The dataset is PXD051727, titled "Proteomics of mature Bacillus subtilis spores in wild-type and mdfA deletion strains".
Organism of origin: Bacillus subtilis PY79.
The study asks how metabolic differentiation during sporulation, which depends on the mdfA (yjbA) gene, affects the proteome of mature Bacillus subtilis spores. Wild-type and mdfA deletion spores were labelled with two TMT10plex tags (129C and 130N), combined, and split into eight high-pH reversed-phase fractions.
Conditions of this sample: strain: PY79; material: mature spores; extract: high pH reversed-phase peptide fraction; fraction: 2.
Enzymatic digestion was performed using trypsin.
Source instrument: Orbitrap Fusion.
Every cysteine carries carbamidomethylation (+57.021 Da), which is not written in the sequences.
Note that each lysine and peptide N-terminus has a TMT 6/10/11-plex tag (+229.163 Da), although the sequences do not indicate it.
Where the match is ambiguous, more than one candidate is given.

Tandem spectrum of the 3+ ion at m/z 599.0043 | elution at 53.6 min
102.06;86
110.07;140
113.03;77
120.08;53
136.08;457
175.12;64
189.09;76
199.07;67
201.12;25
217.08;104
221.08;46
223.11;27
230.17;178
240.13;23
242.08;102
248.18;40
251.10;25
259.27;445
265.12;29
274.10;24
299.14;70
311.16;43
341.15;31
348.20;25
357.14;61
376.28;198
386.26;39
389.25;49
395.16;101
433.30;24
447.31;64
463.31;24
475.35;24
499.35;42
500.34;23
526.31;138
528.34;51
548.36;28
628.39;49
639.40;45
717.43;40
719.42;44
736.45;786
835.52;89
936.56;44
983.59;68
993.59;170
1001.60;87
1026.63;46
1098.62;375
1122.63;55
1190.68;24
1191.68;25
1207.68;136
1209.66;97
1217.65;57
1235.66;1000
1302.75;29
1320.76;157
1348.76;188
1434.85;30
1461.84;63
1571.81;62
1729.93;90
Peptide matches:
  GVIEAAGRDHIIISD (99%)
Modifications: only the fixed ones | Chemical formula: C75[13C]4H132N21[15N]O25 | Calculated mass: 1793.9839 Da | Cleavages seen: 8 of 14 | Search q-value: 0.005 | From protein: Spore coat protein GerQ (gerQ, P39620) | Location: 130-144 | Taxon: Bacillus subtilis | Measured neutral mass: 1793.991 Da
Fragment annotation:
102.06 → immonium E
110.07 → immonium H
221.08 → y2
230.17 → intact tag
386.26 → b2
499.35 → b3
628.39 → b4
983.59 → b8
1098.62 → b9
1320.76 → a11
1348.76 → b11
1461.84 → b12